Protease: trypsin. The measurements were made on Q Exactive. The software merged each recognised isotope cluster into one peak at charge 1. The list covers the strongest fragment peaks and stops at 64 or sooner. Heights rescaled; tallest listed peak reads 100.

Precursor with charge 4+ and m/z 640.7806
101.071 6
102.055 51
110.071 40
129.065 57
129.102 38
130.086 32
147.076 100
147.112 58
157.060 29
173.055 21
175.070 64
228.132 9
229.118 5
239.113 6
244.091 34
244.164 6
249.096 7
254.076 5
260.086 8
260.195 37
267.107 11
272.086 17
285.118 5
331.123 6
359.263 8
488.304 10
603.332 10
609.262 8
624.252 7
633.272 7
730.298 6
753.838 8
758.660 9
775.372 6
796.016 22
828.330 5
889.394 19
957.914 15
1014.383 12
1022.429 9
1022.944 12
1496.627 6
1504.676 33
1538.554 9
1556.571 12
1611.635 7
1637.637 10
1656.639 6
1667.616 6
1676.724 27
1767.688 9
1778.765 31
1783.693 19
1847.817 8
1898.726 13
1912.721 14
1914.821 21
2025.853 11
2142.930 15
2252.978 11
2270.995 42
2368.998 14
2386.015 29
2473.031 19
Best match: SSDGAVEHTGDNRTGEGDGDDEVIK
Certainty: almost certain
Modifications: none | Formula: C100H158N32O47 | Calculated monoisotopic mass: 2559.0957 Da | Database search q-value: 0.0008 | Measured neutral mass: 2559.093 Da
Annotated peaks:
101.071 6 internal GA-CO
102.055 51 immonium E
110.071 40 immonium H
129.065 57 internal GA
129.102 38 y1-H2O
130.086 32 y1-NH3
147.076 100 a2
147.112 58 y1
157.060 29 b2-H2O
173.055 21 internal DG
175.070 64 b2
228.132 9 internal GAV
229.118 5 internal VE
239.113 6 internal HT
244.091 34 internal DGA
244.164 6 unknown
249.096 7 internal EH-H2O
254.076 5 unknown
260.086 8 internal SDG
260.195 37 y2
267.107 11 internal EH
272.086 17 b3-H2O
285.118 5 unknown
331.123 6 internal SDGA
359.263 8 y3
488.304 10 y4
603.332 10 y5
609.262 8 y12-NH3(2+)
624.252 7 unknown
633.272 7 unknown
730.298 6 unknown
753.838 8 unknown
758.660 9 unknown
775.372 6 y7
796.016 22 y23(3+)
828.330 5 unknown
889.394 19 y17(2+)
957.914 15 y18(2+)
1014.383 12 unknown
1022.429 9 y19(2+)
1022.944 12 unknown
1496.627 6 unknown
1504.676 33 y14
1538.554 9 unknown
1556.571 12 unknown
1611.635 7 unknown
1637.637 10 unknown
1656.639 6 unknown
1667.616 6 unknown
1676.724 27 y16
1767.688 9 b18-H2O
1778.765 31 unknown
1783.693 19 unknown
1847.817 8 unknown
1898.726 13 unknown
1912.721 14 unknown
1914.821 21 y18
2025.853 11 y19-H2O
2142.930 15 y20
2252.978 11 y22-H2O
2270.995 42 y22
2368.998 14 y23-NH3
2386.015 29 y23
2473.031 19 y24